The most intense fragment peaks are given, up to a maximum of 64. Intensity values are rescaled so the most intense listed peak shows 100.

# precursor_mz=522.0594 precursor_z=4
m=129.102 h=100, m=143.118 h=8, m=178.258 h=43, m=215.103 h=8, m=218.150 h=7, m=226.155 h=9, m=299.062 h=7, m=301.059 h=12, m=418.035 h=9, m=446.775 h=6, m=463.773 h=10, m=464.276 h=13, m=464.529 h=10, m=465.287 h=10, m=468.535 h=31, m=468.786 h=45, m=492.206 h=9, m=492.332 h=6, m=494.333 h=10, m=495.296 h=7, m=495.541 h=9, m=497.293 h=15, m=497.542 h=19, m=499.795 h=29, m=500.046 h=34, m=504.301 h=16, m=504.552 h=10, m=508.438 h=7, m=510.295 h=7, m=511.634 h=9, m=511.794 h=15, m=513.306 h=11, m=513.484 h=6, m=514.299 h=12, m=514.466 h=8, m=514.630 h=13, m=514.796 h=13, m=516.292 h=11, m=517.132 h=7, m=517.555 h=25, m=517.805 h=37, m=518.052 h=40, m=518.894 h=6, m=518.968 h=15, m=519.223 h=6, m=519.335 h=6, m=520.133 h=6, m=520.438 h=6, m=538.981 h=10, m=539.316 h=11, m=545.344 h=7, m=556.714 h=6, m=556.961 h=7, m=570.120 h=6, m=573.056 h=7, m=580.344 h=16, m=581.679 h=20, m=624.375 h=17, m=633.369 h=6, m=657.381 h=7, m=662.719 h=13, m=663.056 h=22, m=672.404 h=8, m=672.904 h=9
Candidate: VDKKAAGAGKVTKSAQKAQKA (90%)
PTMs: none
Mass error: +0.9 ppm
Matched intensity: 44%
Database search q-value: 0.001
Precursor neutral mass: 2084.208 Da
Order not fixed by the main ion series: A5-A8, G9-K10, T12-Q16, K17-Q19, K20-A21
Ion assignments: b_2 = 215.103; y_2 = 218.150; b_10 2+ = 463.773; y_19 4+ = 468.535; y_19 4+ M+1 = 468.786; y_20 4+ = 497.293; y_20 4+ M+1 = 497.542; b_11-H2O 2+ = 504.301; b_11 2+ = 513.306; b_16 3+ = 514.299; b_16 3+ M+1 = 514.630; precursor-H2O 4+ = 517.555; precursor-NH3 4+ = 517.805; precursor-NH3 4+ M+1 = 518.052; y_17 3+ = 538.981; y_17 3+ M+1 = 539.316; y_5 = 545.344; y_11 2+ = 580.344; y_18 3+ = 581.679; y_19 3+ = 624.375; y_20 3+ = 662.719; y_20 3+ M+1 = 663.056; y_13 2+ = 672.904

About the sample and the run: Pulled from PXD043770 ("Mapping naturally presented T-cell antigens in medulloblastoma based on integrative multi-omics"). Sample: Homo sapiens. Protease digestion: not performed. Mass spectrometer Orbitrap Fusion Lumos, fragmentation HCD.